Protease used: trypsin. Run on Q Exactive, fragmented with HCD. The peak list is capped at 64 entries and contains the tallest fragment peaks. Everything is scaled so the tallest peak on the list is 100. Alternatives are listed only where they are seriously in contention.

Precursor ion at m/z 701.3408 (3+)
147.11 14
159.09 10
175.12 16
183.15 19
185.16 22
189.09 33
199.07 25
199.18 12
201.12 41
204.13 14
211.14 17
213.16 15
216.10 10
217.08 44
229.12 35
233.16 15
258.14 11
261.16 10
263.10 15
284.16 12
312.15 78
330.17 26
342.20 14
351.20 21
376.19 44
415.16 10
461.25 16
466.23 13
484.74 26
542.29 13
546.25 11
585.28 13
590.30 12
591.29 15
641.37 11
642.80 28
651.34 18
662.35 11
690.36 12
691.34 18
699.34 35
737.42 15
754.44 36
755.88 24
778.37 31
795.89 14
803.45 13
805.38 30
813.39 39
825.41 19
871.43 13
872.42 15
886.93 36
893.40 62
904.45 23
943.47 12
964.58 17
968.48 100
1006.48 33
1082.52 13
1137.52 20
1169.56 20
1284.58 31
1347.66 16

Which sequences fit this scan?
DTLFDLLDSNPGYK(cam)DFGK
Probability correct: 90%

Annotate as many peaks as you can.
y1+ 147.11, y2+ 204.13, y3+ 351.20, y4+ 466.23, y5+ 651.34, y7+ 871.43, y8+ 968.48, y8++ 484.74, y9+ 1082.52, y10+ 1169.56, y10++ 585.28, y11+ 1284.58, y11++ 642.80, y12++ 699.34, y13++ 755.88, y14++ 813.39, y15++ 886.93, y16++ 943.47, b2+ 217.08, b3+ 330.17, b2-H2O+ 199.07, b3-H2O+ 312.15, a2+ 189.09, int DL-CO 201.12, int DL 229.12, int LF-CO 233.16, int LF 261.16, int FD 263.10, int DLL 342.20, int LFD 376.19